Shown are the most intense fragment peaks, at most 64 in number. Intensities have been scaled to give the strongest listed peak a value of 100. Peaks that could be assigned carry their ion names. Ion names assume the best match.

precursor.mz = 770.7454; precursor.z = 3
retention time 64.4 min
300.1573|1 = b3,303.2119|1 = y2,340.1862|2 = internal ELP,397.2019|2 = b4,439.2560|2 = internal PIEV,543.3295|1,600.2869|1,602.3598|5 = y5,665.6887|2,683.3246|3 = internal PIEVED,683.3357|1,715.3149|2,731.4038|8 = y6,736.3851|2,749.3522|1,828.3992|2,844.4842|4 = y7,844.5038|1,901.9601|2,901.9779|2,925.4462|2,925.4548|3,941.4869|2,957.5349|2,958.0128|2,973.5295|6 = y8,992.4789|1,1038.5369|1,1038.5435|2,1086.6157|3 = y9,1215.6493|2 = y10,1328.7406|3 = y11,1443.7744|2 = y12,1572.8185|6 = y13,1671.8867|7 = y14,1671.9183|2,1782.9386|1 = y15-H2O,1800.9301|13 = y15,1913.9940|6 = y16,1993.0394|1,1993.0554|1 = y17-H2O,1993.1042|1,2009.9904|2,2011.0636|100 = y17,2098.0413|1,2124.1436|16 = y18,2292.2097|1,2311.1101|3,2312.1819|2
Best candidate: GELPIEVEDLEIEIEGLEKR [0.99]
Monoisotopic mass: 2309.2002 Da | Matched intensity: 82% | Cleavages seen: 15 of 19 | Residues the ladder does not order: G1-E2, G16-E18, K19-R20

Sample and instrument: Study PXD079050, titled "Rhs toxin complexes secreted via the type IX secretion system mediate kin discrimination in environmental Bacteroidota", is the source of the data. Sample species: Chryseobacterium nematophagum. Conditions of this sample: material: culture supernatant (secreted proteins); time: overnight culture; extract: TCA precipitation. Digestion: trypsin. Mass spectrometer used: timsTOF HT.